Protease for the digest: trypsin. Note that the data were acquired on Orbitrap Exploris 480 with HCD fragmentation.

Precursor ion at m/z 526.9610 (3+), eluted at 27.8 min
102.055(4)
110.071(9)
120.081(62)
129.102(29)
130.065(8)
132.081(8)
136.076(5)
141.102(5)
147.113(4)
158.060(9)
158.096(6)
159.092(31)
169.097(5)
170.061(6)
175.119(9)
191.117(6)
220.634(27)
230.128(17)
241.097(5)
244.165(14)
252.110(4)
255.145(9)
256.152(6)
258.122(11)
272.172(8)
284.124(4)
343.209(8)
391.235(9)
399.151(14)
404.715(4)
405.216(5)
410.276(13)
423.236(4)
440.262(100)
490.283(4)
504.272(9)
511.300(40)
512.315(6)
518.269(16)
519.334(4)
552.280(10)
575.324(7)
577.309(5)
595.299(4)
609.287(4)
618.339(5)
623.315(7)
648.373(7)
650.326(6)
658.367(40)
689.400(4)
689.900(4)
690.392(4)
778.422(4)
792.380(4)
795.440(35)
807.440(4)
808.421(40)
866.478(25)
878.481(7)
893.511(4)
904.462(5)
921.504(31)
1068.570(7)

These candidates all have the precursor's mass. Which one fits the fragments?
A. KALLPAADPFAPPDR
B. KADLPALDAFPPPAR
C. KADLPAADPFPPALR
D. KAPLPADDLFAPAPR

Which one? D, KAPLPADDLFAPAPR. Totals of matched b and y ions: 1 for A, 4 for B, 1 for C and 13 for D.

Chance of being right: 0.99
Peaks accounted for: 175.119 = y1+ | 272.172 = y2+ | 343.209 = y3+ | 440.262 = y4+ | 220.634 = y4++ | 511.300 = y5+ | 256.152 = y5++ | 658.367 = y6+ | 410.276 = b4+ | 808.421 = b8+ | 404.715 = b8++ | 921.504 = b9+ | 1068.570 = b10+ | 255.145 = y2-NH3+ | 423.236 = y4-NH3+ | 893.511 = a9+ | 141.102 = int AP-CO | 169.097 = int AP | 284.124 = int PAD | 399.151 = int PADD | 609.287 = int PLPADD | 120.081 = F immonium
Likely also present: WAFEKFPK/2 at m/z 526.78, with 147.113 = y1+ | 244.165 = y2+ | 258.122 = b2+ | 391.235 = y3+ | 648.373 = y5+ | 795.440 = y6+ | 866.478 = y7+